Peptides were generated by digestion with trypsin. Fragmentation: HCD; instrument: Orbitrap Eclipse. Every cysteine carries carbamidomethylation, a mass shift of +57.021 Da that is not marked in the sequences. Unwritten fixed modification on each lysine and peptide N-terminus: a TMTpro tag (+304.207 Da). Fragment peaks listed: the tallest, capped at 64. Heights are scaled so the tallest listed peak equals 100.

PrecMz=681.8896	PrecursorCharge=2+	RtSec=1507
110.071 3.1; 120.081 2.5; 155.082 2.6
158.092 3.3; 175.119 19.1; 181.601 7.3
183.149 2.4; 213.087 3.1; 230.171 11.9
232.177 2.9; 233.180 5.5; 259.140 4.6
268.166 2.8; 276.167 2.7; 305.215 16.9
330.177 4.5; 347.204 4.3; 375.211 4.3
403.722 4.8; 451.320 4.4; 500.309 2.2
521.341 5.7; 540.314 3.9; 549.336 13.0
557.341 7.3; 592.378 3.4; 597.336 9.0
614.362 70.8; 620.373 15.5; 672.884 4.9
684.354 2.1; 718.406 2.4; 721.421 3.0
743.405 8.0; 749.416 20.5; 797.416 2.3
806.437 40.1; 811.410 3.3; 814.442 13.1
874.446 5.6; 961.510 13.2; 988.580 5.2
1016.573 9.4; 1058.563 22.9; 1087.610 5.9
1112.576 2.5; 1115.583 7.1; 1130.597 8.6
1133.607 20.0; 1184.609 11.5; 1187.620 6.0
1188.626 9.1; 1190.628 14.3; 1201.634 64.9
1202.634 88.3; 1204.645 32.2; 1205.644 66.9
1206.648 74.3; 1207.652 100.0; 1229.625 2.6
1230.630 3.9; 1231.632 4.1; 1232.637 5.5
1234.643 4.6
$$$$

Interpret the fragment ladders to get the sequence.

Neutral mass 1361.765 Da (precursor m/z 681.8896, 2+).

From the C-terminus, the y series, with water plus one proton (19.018) as its origin:
y1 175.119: +156.101 = R
y2 276.167: +101.048 = T
y3 347.204: +71.037 = A
y5 557.341: +210.137 = a gap, perhaps L/I + P
y6 614.362: +57.021 = G
y7 743.405: +129.043 = E
y8 814.442: +71.037 = A
y9 961.510: +147.068 = F
End of the y ladder to MH+: 401.26 = P with the terminal +304.21

In the b series, reading runs from the N-terminus and begins at a proton (1.007):
b2 549.336: +548.329 = a gap, perhaps F + P, or L/I + M, after taking off the terminal +304.21
b3 620.373: +71.037 = A
b4 749.416: +129.043 = E
b5 806.437: +57.021 = G
b7 1016.573: +210.136 = a gap, perhaps L/I + P
b8 1087.610: +71.037 = A
Spacing between the final b ion and MH+ minus water: 257.15 = a gap, perhaps R + T

These singly charged ions give only part of the sequence: PFAEG[210.136 Da]ATR.

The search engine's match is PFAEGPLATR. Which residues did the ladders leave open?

210.136: PL, 210.137 by calculation
Whole peptide: calculated 1361.763 Da, measured 1361.765.

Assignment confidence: secure, 99%
What each peak is:
y6: 614.362
b5: 806.437
b4: 749.416
y1: 175.119
intact tag: 305.215
b3: 620.373
y9: 961.510
y8: 814.442
b2: 549.336
b7: 1016.573
y6-NH3: 597.336
y7: 743.405
y5: 557.341
b8: 1087.610
a2: 521.341
a7: 988.580
p-H2O^2: 672.884
y2-NH3: 259.140
y3-NH3: 330.177
y3: 347.204
y5-NH3: 540.314
a3: 592.378
y1-NH3: 158.092
a4: 721.421
internal GPL: 268.166
y2: 276.167
imm(F): 120.081
y8-NH3: 797.416